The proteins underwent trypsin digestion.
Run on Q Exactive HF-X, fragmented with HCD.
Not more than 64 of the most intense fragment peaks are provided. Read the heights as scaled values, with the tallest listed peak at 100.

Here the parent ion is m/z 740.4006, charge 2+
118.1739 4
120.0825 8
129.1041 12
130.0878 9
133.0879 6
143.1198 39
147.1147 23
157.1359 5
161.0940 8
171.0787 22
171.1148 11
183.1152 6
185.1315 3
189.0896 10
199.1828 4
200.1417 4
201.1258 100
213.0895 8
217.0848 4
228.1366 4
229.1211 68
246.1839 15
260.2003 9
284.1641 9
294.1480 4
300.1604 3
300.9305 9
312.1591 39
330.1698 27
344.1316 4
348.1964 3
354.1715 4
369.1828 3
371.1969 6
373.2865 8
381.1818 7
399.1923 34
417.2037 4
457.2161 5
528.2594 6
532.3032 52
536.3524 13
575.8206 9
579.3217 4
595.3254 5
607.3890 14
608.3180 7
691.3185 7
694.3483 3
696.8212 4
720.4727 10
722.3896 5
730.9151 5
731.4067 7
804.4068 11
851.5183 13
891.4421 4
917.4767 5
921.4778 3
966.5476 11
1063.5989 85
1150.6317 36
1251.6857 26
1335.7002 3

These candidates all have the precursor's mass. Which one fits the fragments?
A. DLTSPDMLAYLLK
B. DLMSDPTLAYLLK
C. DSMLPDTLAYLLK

Answer: A (DLTSPDMLAYLLK). b and y ions matched: 16 for A, 8 for B and 6 for C.

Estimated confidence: secure, 99%
Fragment assignments:
ion	m/z
y_1	147.11
y_2	260.20
y_3	373.29
y_4	536.35
y_5	607.39
y_6	720.47
y_7	851.52
y_8	966.55
y_9	1063.60
y_9²⁺	532.30
y_10	1150.63
y_10²⁺	575.82
y_11	1251.69
b_2	229.12
b_3	330.17
b_4	417.20
y_1-H2O	129.10
y_1-NH3	130.09
b_3-H2O	312.16
b_4-H2O	399.19
a_2	201.13
internal LA-CO	157.14
internal TS-CO	161.09
internal TS-H2O	171.08
internal LA	185.13
internal TS	189.09
internal PD	213.09
internal PDM	344.13
internal LAY	348.20
internal PDML	457.22
internal PDMLA	528.26
internal PDMLAY	691.32